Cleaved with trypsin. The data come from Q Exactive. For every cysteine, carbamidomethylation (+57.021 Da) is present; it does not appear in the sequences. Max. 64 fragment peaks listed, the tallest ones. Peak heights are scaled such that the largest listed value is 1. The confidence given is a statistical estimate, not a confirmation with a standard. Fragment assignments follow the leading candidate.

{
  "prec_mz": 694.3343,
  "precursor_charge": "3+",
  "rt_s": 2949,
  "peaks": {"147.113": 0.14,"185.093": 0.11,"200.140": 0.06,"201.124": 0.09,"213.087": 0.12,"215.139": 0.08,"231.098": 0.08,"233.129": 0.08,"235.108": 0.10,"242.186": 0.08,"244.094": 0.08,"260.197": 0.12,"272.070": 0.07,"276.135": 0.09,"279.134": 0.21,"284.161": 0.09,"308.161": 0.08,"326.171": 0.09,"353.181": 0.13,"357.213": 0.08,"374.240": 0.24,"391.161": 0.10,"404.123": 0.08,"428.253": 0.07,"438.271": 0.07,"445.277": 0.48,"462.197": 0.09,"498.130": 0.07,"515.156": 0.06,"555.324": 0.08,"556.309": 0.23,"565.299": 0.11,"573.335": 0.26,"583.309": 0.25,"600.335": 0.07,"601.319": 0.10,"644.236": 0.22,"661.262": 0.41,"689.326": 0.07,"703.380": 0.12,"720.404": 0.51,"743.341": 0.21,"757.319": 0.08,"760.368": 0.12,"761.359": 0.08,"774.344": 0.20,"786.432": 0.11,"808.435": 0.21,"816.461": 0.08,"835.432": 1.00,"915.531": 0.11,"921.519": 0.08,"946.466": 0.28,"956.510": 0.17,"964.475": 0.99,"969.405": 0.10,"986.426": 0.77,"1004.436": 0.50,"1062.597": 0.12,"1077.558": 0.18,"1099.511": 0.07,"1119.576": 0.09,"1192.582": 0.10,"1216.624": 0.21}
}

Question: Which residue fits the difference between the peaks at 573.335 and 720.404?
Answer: The distance between the peaks is 147.069, which fits the residue mass of phenylalanine (F), 147.068.

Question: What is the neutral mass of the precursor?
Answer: Evaluating 3 × (m/z − 1.00728) gives 2079.981 Da.

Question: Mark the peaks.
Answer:
* 147.113 = y1+
* 260.197 = y2+
* 374.240 = y3+
* 445.277 = y4+
* 573.335 = y5+
* 720.404 = y6+
* 835.432 = y7+
* 964.475 = y8+
* 1077.558 = y9+
* 1192.582 = y10+
* 231.098 = b2+
* 601.319 = b5+
* 1004.436 = b8+
* 242.186 = y2-H2O+
* 357.213 = y3-NH3+
* 428.253 = y4-NH3+
* 556.309 = y5-NH3+
* 703.380 = y6-NH3+
* 946.466 = y8-H2O+
* 213.087 = b2-H2O+
* 326.171 = b3-H2O+
* 583.309 = b5-H2O+
* 743.341 = b6-H2O+
* 986.426 = b8-H2O+
* 1099.511 = b9-H2O+
* 215.139 = internal TI
* 244.094 = internal QD
* 276.135 = internal FQ
* 391.161 = internal DFQ
* 404.123 = internal CQD
* 462.197 = internal DFQA

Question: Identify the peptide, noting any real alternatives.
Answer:
#1 ETIKECQDLEDFQANLK | 99%

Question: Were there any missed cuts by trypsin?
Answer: Yes; the enzyme missed 1, after K4.